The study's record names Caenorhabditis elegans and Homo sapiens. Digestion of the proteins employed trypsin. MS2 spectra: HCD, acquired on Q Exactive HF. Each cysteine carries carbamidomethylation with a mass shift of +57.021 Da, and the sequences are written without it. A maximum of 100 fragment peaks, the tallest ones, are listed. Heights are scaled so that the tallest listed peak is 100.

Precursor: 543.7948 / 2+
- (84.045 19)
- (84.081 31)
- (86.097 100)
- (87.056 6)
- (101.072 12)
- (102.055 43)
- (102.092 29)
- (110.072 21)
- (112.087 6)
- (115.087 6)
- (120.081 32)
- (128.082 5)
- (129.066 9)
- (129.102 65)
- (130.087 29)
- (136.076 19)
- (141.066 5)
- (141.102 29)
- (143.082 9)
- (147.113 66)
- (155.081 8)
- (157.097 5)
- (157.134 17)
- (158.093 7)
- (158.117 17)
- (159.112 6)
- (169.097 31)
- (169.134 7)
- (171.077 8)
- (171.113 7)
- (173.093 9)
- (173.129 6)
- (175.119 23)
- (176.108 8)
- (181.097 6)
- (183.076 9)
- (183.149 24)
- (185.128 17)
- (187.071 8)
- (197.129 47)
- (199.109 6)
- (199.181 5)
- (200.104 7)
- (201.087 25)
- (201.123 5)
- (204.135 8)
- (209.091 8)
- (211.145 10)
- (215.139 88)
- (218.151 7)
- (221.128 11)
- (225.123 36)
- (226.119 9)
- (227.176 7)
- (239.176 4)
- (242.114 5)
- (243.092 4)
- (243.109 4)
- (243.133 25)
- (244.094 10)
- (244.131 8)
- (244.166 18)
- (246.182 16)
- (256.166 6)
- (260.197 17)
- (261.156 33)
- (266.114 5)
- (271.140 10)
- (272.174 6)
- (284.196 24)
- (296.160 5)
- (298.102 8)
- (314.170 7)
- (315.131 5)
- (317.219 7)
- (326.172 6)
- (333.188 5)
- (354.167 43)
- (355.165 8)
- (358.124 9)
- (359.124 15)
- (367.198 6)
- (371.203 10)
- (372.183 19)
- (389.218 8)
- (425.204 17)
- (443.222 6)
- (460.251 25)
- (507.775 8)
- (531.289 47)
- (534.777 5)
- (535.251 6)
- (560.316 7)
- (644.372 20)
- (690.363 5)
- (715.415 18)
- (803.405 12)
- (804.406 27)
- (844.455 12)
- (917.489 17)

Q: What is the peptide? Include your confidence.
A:
  ELEAIAAQNK, probability 0.99

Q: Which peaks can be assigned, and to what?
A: 147.113 (y1) | 261.156 (y2) | 389.218 (y3) | 460.251 (y4) | 531.289 (y5) | 644.372 (y6) | 715.415 (y7) | 844.455 (y8) | 243.133 (b2) | 372.183 (b3) | 443.222 (b4) | 129.102 (y1-H2O) | 130.087 (y1-NH3) | 244.131 (y2-NH3) | 371.203 (y3-H2O) | 225.123 (b2-H2O) | 354.167 (b3-H2O) | 425.204 (b4-H2O) | 102.055 (a1) | 215.139 (a2) | 256.166 (internal-AIA) | 271.140 (internal-AAQ) | 296.160 (internal-LEA-H2O) | 314.170 (internal-LEA) | 84.045 (imm E-H2O) | 84.081 (imm K-NH3) | 86.097 (imm L/I) | 87.056 (imm N) | 101.072 (imm Q)

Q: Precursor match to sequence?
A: The error is +3.1 ppm relative to the theoretical m/z of 543.7931.

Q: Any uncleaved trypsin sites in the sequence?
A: No.

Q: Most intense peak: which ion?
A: m/z 86.097 is labelled imm L/I, which refers to the immonium ion of leucine or isoleucine.